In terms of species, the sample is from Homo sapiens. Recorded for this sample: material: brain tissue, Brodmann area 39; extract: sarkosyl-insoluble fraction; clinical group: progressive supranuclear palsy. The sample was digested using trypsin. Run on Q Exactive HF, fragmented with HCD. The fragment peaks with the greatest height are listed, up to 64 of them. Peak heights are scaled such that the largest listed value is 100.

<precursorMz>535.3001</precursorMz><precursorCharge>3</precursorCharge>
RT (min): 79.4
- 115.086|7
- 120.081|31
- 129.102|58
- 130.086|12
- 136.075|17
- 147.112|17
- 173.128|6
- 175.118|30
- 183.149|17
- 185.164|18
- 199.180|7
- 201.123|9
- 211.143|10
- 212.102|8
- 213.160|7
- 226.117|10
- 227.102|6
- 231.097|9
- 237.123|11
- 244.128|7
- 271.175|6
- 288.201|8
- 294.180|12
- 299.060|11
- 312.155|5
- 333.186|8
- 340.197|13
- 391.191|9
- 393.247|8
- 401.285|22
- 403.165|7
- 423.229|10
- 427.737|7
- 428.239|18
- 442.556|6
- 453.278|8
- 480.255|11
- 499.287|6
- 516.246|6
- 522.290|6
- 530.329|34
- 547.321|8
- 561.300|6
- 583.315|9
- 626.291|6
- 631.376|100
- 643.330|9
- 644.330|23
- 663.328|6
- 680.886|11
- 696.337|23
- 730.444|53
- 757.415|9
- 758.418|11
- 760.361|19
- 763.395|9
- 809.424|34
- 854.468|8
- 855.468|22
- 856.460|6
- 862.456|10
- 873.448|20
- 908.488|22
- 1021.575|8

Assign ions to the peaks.
147.112 y1 +K | 294.180 y2 +F | 393.247 y3 +V | 522.290 y4 +E | 696.337 y5 +C(pam) | 809.424 y6 +L | 908.488 y7 +V | 1021.575 y8 +L | 680.886 y11^2 +PNK | 244.128 b2 +KD | 583.315 b5 +PNK | 129.102 y1-H2O | 130.086 y1-NH3 | 226.117 b2-H2O | 227.102 b2-NH3 | 340.197 int(PNK) | 403.165 int(C(pam)EV) | 453.278 int(PNKL) | 516.246 int(VLC(pam)E) | 120.081 immonium F

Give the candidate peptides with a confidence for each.
KDPNKLVLC(pam)EVFK
Confidence: very strong, 99%

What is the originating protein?
Glutamine synthetase (GLUL, P15104), residues 91 to 103.

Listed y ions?
y1, y2, y3, y4, y5, y6, y7, y8 and y11.